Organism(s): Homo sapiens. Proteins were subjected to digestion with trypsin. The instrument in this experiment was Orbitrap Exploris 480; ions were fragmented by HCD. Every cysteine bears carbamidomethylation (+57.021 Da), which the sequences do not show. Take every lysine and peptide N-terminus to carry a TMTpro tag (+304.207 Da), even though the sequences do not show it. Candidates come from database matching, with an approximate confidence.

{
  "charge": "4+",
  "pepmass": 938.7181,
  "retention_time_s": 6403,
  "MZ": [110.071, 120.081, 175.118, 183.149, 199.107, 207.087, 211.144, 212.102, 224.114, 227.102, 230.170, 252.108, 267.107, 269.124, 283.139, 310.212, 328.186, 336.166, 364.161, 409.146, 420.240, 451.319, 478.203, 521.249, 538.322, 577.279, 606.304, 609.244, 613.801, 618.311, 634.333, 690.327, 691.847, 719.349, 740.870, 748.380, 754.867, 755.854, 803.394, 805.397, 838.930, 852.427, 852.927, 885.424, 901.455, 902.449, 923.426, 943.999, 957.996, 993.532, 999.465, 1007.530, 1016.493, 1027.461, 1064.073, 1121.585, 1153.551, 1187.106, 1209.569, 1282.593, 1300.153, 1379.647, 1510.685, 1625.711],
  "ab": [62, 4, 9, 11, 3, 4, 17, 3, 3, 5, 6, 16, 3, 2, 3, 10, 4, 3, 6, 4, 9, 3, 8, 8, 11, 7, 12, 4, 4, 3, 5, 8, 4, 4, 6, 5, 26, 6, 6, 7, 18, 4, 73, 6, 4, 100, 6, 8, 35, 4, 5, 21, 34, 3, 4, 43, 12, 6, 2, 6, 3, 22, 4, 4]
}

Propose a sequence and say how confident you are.
1. DADSTEFRPNAPVPLVIDMPEHNPGNLGGTMR (confident, 99%)

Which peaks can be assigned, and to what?
110.071 is imm(H); 120.081 is imm(F); 175.118 is y1; 183.149 is internal PL-CO; 199.107 is internal PE-CO; 211.144 is internal PL; 212.102 is internal PN; 224.114 is internal HN-CO; 227.102 is internal PE; 252.108 is internal HN; 267.107 is internal EH; 269.124 is internal NPG; 283.139 is internal PNA; 310.212 is internal VPL; 328.186 is internal VID; 364.161 is internal PEH; 420.240 is b1; 478.203 is internal PEHN; 521.249 is y5; 538.322 is internal PLVID; 577.279 is y11 2+; 606.304 is b3; 613.801 is b8 2+; 634.333 is y6; 690.327 is y13 2+; 719.349 is b10 2+; 748.380 is y7; 754.867 is b11 2+; 755.854 is y14 2+; 803.394 is b12 2+; 805.397 is y8; 852.927 is b13 2+; 885.424 is y9-NH3; 901.455 is b14 2+; 902.449 is y9; 923.426 is b6; 957.996 is b15 2+; 999.465 is y10-NH3; 1007.530 is b16 2+; 1016.493 is y10; 1064.073 is b17 2+; 1121.585 is b18 2+; 1153.551 is y11; 1187.106 is b19 2+; 1209.569 is b8-NH3; 1282.593 is y12; 1300.153 is b21 2+; 1379.647 is y13; 1510.685 is y14; 1625.711 is y15

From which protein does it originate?
CTP synthase 2 (CTPS2, Q9NRF8), residues 418 to 449.

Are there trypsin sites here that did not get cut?
None.

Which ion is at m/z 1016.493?
The m/z 1016.493 peak is y10, meaning the last 10 residues (NPGNLGGTMR), charge 1+.